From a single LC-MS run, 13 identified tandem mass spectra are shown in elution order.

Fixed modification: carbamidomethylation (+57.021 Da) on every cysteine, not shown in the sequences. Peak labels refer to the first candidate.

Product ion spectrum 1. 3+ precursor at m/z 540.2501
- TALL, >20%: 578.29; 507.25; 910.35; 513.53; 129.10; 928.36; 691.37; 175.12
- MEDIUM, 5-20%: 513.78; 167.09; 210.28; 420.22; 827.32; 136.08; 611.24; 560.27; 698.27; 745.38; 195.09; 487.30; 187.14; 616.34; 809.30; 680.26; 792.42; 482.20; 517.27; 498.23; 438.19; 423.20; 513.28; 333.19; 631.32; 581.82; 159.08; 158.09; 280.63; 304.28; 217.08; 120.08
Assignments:
158.09 y1-NH3
159.08 SA internal
167.09 a2
175.12 y1
195.09 b2
217.08 ES internal
333.19 y3
420.22 y4
482.20 b5
507.25 y5
560.27 y6-H2O
578.29 y6
611.24 b6
680.26 b7-H2O
691.37 y7
698.27 b7
792.42 y8
809.30 b8-H2O
827.32 b8
910.35 b9-H2O
928.36 b9
Peptide matches:
1) GHSAEESETIASSTGR 99%

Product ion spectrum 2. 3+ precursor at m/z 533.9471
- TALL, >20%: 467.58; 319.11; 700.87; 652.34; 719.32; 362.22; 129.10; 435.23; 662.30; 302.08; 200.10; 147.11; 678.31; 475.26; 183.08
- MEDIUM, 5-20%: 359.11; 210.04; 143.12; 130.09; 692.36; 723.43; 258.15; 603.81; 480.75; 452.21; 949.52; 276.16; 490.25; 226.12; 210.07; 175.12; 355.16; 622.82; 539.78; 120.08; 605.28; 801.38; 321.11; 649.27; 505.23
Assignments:
175.12 y1
183.08 b2-NH3
200.10 b2
355.16 PQE internal
362.22 y6++
435.23 y11+++
452.21 PPQE internal
467.58 y12+++
475.26 y8++
539.78 y9++
603.81 y10++
652.34 y11++
678.31 PPQEPE internal
692.36 y12-NH3++
700.87 y12++
723.43 y6
949.52 y8
Peptide matches:
1) AQPPQEPEPPTRPR 99%

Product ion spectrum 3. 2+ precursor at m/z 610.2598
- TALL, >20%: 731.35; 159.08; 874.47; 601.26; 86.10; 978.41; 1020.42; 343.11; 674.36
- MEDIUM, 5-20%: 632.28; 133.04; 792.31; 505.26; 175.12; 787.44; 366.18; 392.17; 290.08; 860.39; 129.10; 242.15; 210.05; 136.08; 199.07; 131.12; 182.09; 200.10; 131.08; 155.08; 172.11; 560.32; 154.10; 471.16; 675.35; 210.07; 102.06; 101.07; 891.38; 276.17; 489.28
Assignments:
86.10 Imm-L/I
101.07 a1
102.06 Imm-E
133.04 Imm-C(cam)
172.11 a2
175.12 y1
182.09 b2-H2O
200.10 b2
290.08 CE internal
343.11 b3-NH3
366.18 y6++
392.17 y3
471.16 b4-H2O
505.26 y4
601.26 p-H2O++
731.35 y6
860.39 y7
1020.42 y8
Peptide matches:
1) QACEPELGCR 99%

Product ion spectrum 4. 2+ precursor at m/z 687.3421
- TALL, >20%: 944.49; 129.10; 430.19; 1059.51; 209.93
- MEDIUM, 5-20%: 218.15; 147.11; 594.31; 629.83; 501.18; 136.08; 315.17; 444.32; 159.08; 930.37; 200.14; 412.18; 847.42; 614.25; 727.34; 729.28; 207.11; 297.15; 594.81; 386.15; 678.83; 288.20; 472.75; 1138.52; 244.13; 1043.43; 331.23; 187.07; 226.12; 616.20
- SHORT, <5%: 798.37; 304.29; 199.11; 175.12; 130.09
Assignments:
129.10 y1-H2O
130.09 y1-NH3
147.11 y1
159.08 a2
187.07 b2
200.14 y2-H2O
218.15 y2
244.13 KD internal
297.15 b3-H2O
315.17 b3
331.23 y3
386.15 PCQ internal
412.18 b4-H2O
430.19 b4
444.32 y4
472.75 y8++
501.18 DPCQ internal
594.31 y10++
629.83 y11++
678.83 p-NH3++
847.42 y7
930.37 b8
944.49 y8
1043.43 b9
1059.51 y9
1138.52 b10-H2O
Peptide matches:
1) DAKDPCQDLLAK 99%

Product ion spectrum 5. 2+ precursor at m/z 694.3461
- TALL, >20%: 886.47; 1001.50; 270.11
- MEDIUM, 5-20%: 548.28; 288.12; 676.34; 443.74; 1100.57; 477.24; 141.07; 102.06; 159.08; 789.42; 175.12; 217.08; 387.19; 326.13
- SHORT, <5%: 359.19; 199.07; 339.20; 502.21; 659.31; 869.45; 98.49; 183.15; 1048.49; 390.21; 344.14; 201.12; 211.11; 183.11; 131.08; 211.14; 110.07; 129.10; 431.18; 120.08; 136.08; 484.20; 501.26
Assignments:
102.06 Imm-E
131.08 a2
141.07 b2-H2O
159.08 b2
175.12 y1
183.15 PL-CO internal
199.07 SE-H2O internal
211.14 PL internal
217.08 SE internal
270.11 b3-H2O
288.12 b3
326.13 EVD-H2O internal
339.20 PLQ internal
344.14 EVD internal
359.19 a4
387.19 b4
390.21 y3
431.18 SEVD internal
443.74 y8++
477.24 y4
484.20 b5-H2O
501.26 y9++
502.21 b5
548.28 y5
659.31 y6-NH3
676.34 y6
789.42 y7
869.45 y8-NH3
886.47 y8
1001.50 y9
1100.57 y10
Peptide matches:
1) ASEVDPLQASSQR 99%

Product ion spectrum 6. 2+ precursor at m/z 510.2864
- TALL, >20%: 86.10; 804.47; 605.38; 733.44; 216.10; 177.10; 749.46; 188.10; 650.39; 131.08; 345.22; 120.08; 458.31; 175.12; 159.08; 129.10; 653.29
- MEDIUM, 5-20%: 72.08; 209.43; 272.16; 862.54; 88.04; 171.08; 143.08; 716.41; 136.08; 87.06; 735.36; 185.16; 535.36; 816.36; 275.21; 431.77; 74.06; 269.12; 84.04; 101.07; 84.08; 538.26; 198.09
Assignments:
74.06 Imm-T
84.04 Imm-Q-NH3
86.10 Imm-L/I
87.06 a1
101.07 Imm-Q
120.08 Imm-F
175.12 y1
188.10 a2
198.09 b2-H2O
216.10 b2
269.12 b3-H2O
345.22 y3
458.31 y4
605.38 y5
716.41 y6-NH3
733.44 y6
804.47 y7
Peptide matches:
1) NTAQFLGLR 99%
Likely interfering peptide: SALVDFLKK, 2+, precursor 510.81. Ions: b2 159.08, b3 272.16, y2 275.21, y4 535.36, y5 650.39, y6 749.46, y7 862.54

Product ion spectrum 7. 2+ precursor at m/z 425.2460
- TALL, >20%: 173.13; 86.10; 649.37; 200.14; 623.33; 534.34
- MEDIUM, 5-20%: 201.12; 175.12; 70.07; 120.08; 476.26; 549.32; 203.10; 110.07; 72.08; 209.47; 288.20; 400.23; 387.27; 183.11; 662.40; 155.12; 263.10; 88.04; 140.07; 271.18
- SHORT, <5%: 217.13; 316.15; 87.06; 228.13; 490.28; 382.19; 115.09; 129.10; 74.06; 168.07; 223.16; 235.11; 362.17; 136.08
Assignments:
72.08 Imm-V
86.10 Imm-L/I
88.04 Imm-D
120.08 Imm-F
173.13 a2
175.12 y1
183.11 b2-H2O
201.12 b2
235.11 DF-CO internal
263.10 DF internal
271.18 y2-NH3
288.20 y2
316.15 b3
362.17 DFV internal
387.27 y3
534.34 y4
649.37 y5
Peptide matches:
1) SLDFVLR 99%

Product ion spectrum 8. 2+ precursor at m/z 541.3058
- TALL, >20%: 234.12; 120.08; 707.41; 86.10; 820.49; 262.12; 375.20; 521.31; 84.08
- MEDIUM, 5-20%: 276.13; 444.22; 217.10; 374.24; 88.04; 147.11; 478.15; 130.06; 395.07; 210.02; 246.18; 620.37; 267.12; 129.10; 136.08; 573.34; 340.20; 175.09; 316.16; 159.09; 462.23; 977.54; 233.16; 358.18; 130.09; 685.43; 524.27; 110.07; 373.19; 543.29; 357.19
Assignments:
84.08 Imm-K-NH3
86.10 Imm-L/I
120.08 Imm-F
129.10 y1-H2O
130.09 y1-NH3
147.11 y1
234.12 a2
246.18 y2
262.12 b2
276.13 FGA internal
357.19 b3-H2O
358.18 b3-NH3
374.24 y4
375.20 b3
444.22 b4-H2O
462.23 b4
521.31 y5
543.29 b5-H2O
620.37 y6
707.41 y7
820.49 y8
Peptide matches:
1) NFLSVFGAVK 99%

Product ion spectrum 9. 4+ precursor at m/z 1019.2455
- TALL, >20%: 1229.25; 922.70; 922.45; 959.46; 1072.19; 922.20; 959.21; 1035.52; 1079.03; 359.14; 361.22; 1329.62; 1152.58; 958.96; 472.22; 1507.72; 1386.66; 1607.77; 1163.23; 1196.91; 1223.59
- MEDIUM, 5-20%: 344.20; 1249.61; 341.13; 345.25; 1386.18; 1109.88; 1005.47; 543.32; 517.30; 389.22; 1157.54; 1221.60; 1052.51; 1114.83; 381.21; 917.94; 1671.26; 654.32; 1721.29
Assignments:
341.13 PTC-H2O internal
345.25 y3
359.14 PTC internal
361.22 a4
389.22 b4
472.22 PTCI internal
517.30 y5
543.32 y10++
958.96 y34++++
959.21 y34++++ isotope
959.46 b17++
1005.47 y27+++
1035.52 y19++
1072.19 y29+++
1079.03 y20++
1109.88 y30+++
1152.58 y21++
1157.54 b11-NH3
1163.23 y31+++
1196.91 y32+++
1229.25 y33+++
1249.61 y23++
1329.62 y24++
1386.18 y25++
1507.72 y27++
1607.77 y29++
Peptide matches:
1) GIAFPTCISINEICGHFSPVEENAETDRVLAEGDVVK 90%

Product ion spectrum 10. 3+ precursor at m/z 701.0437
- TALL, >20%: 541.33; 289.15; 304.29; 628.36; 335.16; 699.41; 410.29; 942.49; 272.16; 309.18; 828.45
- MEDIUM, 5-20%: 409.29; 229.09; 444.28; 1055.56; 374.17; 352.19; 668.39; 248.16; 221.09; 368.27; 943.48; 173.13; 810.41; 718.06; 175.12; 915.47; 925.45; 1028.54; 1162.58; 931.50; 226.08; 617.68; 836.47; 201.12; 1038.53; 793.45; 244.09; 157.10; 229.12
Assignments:
173.13 SL-CO internal
201.12 SL internal
226.08 NE-H2O internal
244.09 NE internal
248.16 y2
272.16 b3
444.28 y4
541.33 y5
628.36 y6
668.39 b7-H2O
699.41 y7
828.45 y8
915.47 b9-H2O
925.45 y9-NH3
942.49 y9
1028.54 b10-H2O
1055.56 y10
Peptide matches:
1) TGILTSLCSLLNEASPPVTK 90%

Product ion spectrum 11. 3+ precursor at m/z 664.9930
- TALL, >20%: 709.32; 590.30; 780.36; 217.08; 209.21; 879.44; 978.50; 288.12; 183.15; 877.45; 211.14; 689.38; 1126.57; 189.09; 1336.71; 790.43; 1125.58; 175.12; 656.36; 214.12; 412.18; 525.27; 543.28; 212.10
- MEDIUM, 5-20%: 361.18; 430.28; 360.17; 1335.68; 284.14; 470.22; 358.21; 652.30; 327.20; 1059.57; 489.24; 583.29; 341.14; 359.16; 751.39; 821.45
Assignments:
175.12 y1
327.20 VVAG internal
361.18 y3
470.22 PWW internal
489.24 y4
652.30 y5
709.32 y6
780.36 y7
879.44 y8
978.50 y9
Peptide matches:
1) MDPWWLSVVVAGYQGER 99%
Likely interfering peptide: SEAAALLPLFTSTVCAALR, 3+, precursor 664.36. Ions: b2 217.08, b3 288.12, y4 430.28, b6 543.28, y5 590.30, b7 656.36, y6 689.38, y7 790.43, y8 877.45, y10 1125.58

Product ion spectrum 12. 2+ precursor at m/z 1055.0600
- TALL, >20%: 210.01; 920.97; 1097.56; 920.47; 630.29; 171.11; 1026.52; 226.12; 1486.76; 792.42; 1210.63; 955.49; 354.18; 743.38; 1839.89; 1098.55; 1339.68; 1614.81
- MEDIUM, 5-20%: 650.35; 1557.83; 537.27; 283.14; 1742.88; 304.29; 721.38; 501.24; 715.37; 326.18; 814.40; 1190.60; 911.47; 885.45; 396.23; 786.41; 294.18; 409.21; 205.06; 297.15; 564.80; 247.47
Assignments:
171.11 b2
226.12 PGA internal
283.14 PGAG internal
294.18 y2
354.18 PGAGA internal
409.21 y3
501.24 PGAGAF internal
537.27 y4
650.35 y5
721.38 y6
792.42 y7
911.47 y18-H2O++
920.47 y18++
920.97 y18++ isotope
955.49 y8
1026.52 y9
1097.56 y10
1210.63 y11
1339.68 y12
1486.76 y13
1614.81 y15
1742.88 y17
1839.89 y18
Peptide matches:
1) AVVPGAGAFEIAAYAALQDFK 99%

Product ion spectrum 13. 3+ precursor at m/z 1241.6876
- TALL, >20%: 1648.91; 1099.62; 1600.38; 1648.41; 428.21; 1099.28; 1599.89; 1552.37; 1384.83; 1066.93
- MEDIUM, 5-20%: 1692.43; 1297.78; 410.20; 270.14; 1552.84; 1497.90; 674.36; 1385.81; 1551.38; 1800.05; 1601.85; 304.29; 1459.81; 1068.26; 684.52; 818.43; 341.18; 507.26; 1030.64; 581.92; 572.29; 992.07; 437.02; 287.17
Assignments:
270.14 b3
341.18 b4
410.20 b5-H2O
428.21 b5
507.26 b6-H2O
992.07 y20-NH3++
1030.64 y9
1297.78 y12
1384.83 y13
1497.90 y14
1551.38 y31++
1599.89 y32++
1600.38 y32++ isotope
1648.41 y33++
1648.91 y33++ isotope
1800.05 y18
Peptide matches:
1) TPAASPPPSPFLLAASFASLGSSALSPAVRPGIFSLLK 90%

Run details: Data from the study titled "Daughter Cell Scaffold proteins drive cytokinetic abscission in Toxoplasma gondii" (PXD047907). Taxonomy: Toxoplasma gondii GT1. Tachyzoite lysates immunoprecipitated with anti-HA (Protein A beads); inputs urea/trypsin digested, IPs digested with iST kit (Trypsin/LysC); nanoLC C18 90 min gradient on Q Exactive HF, DDA top20 HCD. Sample conditions: material: tachyzoites. The enzyme used for digestion was trypsin.